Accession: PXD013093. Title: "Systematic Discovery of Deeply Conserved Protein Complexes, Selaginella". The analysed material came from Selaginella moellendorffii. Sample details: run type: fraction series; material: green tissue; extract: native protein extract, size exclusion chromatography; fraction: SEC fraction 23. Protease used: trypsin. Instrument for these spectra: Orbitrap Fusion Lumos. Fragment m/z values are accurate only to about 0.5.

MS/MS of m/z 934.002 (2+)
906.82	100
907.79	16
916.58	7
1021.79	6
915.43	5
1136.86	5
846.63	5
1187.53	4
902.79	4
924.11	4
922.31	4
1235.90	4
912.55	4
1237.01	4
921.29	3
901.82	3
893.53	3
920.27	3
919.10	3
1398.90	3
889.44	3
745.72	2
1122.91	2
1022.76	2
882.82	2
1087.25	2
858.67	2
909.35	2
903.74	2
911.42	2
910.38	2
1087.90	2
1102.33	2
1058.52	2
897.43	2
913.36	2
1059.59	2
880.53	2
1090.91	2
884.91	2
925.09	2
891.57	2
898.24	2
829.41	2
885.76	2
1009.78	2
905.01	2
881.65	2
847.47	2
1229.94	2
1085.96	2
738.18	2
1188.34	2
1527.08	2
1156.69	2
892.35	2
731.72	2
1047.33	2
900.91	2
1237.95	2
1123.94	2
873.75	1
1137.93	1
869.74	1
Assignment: KLVQYVDYINQNIEK (prob. 90%)
Bond coverage: 6 of 14; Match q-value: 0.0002; Species: Selaginella moellendorffii
Fragment matches:
906.82	100 ?
907.79	16 ?
916.58	7 ?
1021.79	6 y8
915.43	5 ?
1136.86	5 y9
846.63	5 b7
1187.53	4 ?
902.79	4 ?
924.11	4 ?
922.31	4 ?
1235.90	4 y10
912.55	4 ?
1237.01	4 ?
921.29	3 ?
901.82	3 ?
893.53	3 ?
920.27	3 ?
919.10	3 ?
1398.90	3 y11
889.44	3 ?
745.72	2 y6
1122.91	2 b9
1022.76	2 y8 iso1
882.82	2 ?
1087.25	2 ?
858.67	2 y7
909.35	2 ?
903.74	2 ?
911.42	2 ?
910.38	2 ?
1087.90	2 ?
1102.33	2 ?
1058.52	2 ?
897.43	2 ?
913.36	2 ?
1059.59	2 ?
880.53	2 ?
1090.91	2 ?
884.91	2 ?
925.09	2 ?
891.57	2 ?
898.24	2 ?
829.41	2 ?
885.76	2 ?
1009.78	2 ?
905.01	2 ?
881.65	2 ?
847.47	2 b7 iso1
1229.94	2 ?
1085.96	2 ?
738.18	2 ?
1188.34	2 ?
1527.08	2 ?
1156.69	2 ?
892.35	2 ?
731.72	2 ?
1047.33	2 ?
900.91	2 ?
1237.95	2 ?
1123.94	2 b9 iso1
873.75	1 ?
1137.93	1 y9 iso1
869.74	1 ?